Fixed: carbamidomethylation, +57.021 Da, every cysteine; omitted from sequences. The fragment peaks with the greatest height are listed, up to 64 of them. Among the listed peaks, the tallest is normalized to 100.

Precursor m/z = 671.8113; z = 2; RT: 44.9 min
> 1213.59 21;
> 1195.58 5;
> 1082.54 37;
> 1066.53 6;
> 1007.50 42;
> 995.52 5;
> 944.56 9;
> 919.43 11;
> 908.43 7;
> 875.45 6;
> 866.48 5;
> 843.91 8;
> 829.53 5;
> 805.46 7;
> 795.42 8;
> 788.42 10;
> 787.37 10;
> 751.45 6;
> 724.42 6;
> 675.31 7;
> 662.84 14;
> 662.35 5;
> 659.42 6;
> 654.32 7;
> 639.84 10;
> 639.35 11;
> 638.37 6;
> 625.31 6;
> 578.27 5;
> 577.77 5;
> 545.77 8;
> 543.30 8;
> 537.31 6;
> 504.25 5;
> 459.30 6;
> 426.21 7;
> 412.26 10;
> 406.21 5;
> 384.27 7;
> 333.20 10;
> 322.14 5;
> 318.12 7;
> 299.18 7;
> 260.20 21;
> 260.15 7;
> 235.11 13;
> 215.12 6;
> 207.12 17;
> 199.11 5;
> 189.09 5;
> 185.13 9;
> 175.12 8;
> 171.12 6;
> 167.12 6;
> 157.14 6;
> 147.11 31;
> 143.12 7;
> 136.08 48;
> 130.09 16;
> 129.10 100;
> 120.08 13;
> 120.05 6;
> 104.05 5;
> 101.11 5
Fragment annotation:
  129.10 y1-H2O
  136.08 imm(Y)
  1007.50 y8
  147.11 y1
  130.09 y1-NH3
  333.20 y2
  795.42 y6
  545.77 y9-CH4SO++
  318.12 b3-H2O
  654.32 b7-CH4SO
  675.31 internal PDGLYE
  625.31 y4
  578.27 y9++ M+1
  577.77 y9++
  101.11 imm(K)
  189.09 b2
  104.05 imm(M)
  504.25 y8++
Call: STM(ox)PDGLYEWK
Probability correct: 99%
PTMs: oxidation on M3; Chemical formula: C60H87N13O20S; Calculated monoisotopic mass: 1341.5911 Da; Precursor error: +12.6 ppm; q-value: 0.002
Probable second peptide in the scan: KMSEDLTNYLK (2+), giving b2 260.15, y2 260.20, y4 537.31, y6 751.45, y7 866.48, b8 919.43, y8 995.52, b10 1195.58, y10 1213.59

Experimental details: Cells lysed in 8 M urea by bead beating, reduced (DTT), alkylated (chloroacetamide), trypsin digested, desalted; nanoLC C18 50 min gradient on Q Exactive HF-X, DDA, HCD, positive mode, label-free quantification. Sample details: material: bacterial cells; medium: meat simulation medium; time: exponential growth phase. Cleavage enzyme: trypsin. Tandem mass spectra were obtained on Q Exactive HF-X by means of HCD fragmentation.